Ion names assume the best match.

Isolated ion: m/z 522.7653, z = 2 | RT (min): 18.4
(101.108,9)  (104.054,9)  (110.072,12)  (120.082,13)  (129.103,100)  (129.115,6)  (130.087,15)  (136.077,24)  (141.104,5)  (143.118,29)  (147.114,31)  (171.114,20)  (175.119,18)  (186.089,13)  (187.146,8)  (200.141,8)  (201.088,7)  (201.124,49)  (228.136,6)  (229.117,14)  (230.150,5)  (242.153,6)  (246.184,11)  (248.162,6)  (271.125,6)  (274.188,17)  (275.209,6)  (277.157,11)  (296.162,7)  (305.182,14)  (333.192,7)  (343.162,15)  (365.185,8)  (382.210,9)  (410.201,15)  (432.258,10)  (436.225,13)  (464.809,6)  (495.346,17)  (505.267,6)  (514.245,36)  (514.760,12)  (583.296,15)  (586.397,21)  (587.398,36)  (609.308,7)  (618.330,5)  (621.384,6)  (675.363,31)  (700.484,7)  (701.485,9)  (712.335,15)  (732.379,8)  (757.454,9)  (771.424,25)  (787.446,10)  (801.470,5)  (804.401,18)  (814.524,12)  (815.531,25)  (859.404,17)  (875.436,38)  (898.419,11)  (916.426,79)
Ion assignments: 147.114 (y(1) +K); 248.162 (y(2) +T); 305.182 (y(3) +G); 436.225 (y(4) +M); 583.296 (y(5) +F); 712.335 (y(6) +E); 859.404 (y(7) +F); 916.426 (y(8) +G); 333.192 (b(3) +KGF); 609.308 (b(5) +EF); 898.419 (b(8) +MGT); 129.103 (y(1)-18); 130.087 (y(1)-17); 230.150 (y(2)-18); 101.108 (a(1)); 514.245 (precursor-17^2+); 104.054 (Imm-M); 120.082 (Imm-F)
Best match: KGFEFMGTK 99%
Modified residues: none
Theoretical neutral mass: 1043.5110 Da
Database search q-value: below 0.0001
Protein's organism: Acididesulfobacillus acetoxydans
Stretches of unproven order: none

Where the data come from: The sample was prepared from Acididesulfobacillus acetoxydans. Sample details: strain: DSM 29876; material: cells; medium: anoxic basal medium with glycerol and yeast extract; time: mid-exponential phase; treatment: nitrate as electron acceptor (20 mM nitrate). Digestion was done with trypsin. Instrument: Orbitrap Exploris 480 (fragmentation by HCD).